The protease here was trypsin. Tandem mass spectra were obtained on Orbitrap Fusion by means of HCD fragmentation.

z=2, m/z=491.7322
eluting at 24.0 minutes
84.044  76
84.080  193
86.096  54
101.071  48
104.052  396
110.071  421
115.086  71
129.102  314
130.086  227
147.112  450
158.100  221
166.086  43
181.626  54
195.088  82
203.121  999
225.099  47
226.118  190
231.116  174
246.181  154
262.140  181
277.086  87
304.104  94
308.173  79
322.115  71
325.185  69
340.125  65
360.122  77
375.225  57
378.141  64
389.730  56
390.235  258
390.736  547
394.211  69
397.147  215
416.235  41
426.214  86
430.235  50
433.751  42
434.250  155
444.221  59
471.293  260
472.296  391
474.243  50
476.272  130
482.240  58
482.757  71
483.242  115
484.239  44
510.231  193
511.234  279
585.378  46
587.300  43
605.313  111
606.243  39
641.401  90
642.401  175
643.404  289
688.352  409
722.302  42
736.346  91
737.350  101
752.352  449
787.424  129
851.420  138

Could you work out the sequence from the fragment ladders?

The neutral mass is 981.450 Da for the 2+ precursor at m/z 491.7322.

y series, C-terminal end first, starting from the mass of water plus a proton (19.018):
y1 147.112: +128.094 = K
y2 262.140: +115.028 = D
y3 375.225: +113.085 = L/I
y4 476.272: +101.047 = T
y5 605.313: +129.041 = E
y6 752.352: +147.039 = M(+15.99)
y7 851.420: +99.068 = V
From the final y ion to the full peptide (MH+): 131.04 = M

matched_peptide = MVM[Oxidation]ETIDK; calculated_mass = 981.451 Da. The steps do not tell L from I, so the letters chosen there are not shown by the ladders.

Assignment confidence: secure, 99%
Fragment ions: 147.112 (y1 +K), 262.140 (y2 +D), 375.225 (y3 +I), 476.272 (y4 +T), 605.313 (y5 +E), 752.352 (y6 +M[Oxidation]), 851.420 (y7 +V), 426.214 (y7^2), 231.116 (b2 +MV), 129.102 (y1-H2O), 130.086 (y1-NH3), 587.300 (y5-H2O), 688.352 (y6-CH4SO), 787.424 (y7-CH4SO), 394.211 (y7-CH4SO^2), 203.121 (a2), 84.044 (Imm-E-H2O), 84.080 (Imm-K-NH3), 86.096 (Imm-L/I), 104.052 (Imm-M)
Looks chimeric with: DSHGIPQVK, 2+, precursor 490.76. Ions: 246.181 (y2), 340.125 (b3), 397.147 (b4), 471.293 (y4), 510.231 (b5), 641.401 (y6)